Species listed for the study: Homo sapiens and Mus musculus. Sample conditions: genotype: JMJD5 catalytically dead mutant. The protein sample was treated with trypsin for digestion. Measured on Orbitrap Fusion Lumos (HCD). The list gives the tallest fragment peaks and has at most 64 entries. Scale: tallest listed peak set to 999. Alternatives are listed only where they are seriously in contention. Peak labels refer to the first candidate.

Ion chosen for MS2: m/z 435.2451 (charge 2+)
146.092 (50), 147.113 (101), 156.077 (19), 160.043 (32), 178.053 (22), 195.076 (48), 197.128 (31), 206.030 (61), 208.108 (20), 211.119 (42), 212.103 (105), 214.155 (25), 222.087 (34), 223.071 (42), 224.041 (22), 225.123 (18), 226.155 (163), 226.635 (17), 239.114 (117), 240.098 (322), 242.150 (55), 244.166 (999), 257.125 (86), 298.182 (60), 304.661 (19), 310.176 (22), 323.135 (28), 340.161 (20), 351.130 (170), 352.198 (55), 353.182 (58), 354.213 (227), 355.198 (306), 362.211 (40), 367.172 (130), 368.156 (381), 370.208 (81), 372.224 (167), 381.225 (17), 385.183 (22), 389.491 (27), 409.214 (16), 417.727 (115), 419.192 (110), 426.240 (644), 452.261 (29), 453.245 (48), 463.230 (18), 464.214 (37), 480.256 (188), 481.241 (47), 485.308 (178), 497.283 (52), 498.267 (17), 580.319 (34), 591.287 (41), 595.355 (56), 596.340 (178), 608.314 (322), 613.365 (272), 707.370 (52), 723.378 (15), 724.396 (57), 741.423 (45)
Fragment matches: y1 (147.113); y2 (244.166); y3 (372.224); y4 (485.308); y5 (613.365); y6 (741.423); b2 (257.125); b3 (385.183); b4 (498.267); b6 (723.378); y2-H2O (226.155); y3-H2O (354.213); y3-NH3 (355.198); y5-NH3 (596.340); y6-NH3 (724.396); b2-H2O (239.114); b2-NH3 (240.098); b3-H2O (367.172); b3-NH3 (368.156); b4-H2O (480.256); b4-NH3 (481.241); b5-H2O (608.314); precursor-H2O 2+ (426.240); internal QI-CO (214.155); internal QI (242.150); internal QQI (370.208)
Possible peptides:
- QQQIQPK	tentative, 50%
- QQQLQPK	tentative, 50%
These differ only by I and L, which have the same mass.